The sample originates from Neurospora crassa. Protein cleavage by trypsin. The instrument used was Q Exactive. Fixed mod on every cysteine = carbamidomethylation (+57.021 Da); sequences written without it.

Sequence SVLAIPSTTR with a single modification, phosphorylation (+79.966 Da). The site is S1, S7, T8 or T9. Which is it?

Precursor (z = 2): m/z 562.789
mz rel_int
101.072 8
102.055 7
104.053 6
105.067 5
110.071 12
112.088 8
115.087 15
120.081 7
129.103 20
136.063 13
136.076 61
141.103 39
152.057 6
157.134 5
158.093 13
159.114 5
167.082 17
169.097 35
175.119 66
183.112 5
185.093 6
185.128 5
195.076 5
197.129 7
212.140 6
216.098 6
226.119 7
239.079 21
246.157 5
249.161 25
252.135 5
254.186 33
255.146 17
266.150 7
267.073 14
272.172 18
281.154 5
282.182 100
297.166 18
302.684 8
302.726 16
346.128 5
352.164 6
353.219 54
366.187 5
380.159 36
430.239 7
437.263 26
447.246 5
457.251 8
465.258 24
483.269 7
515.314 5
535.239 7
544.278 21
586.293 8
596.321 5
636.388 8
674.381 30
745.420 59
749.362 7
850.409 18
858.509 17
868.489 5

It sits on S1: S(ph)VLAIPSTTR. Checked against b3 at 380.159, y6 at 674.381 and y7 at 745.420: S1 fits, no fit for S7. Compatible with b3 at 380.159, y6 at 674.381 and y7 at 745.420: S1. Not compatible: T8. Modification at S1 explains b3 at 380.159, y6 at 674.381 and y7 at 745.420; modification at T9 does not.

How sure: firm
Interpreted peaks: [(112.088, "imm(R-17)"), (157.134, "int(LA-28)"), (158.093, "y1-17"), (167.082, "int(PS-18)"), (169.097, "b2-98"), (175.119, "y1"), (185.093, "int(PS)"), (185.128, "int(LA)"), (239.079, "a2"), (267.073, "b2"), (281.154, "y5^2"), (282.182, "b3-98"), (352.164, "a3"), (353.219, "b4-98"), (380.159, "b3"), (544.278, "y5-17"), (674.381, "y6"), (745.420, "y7"), (858.509, "y8")]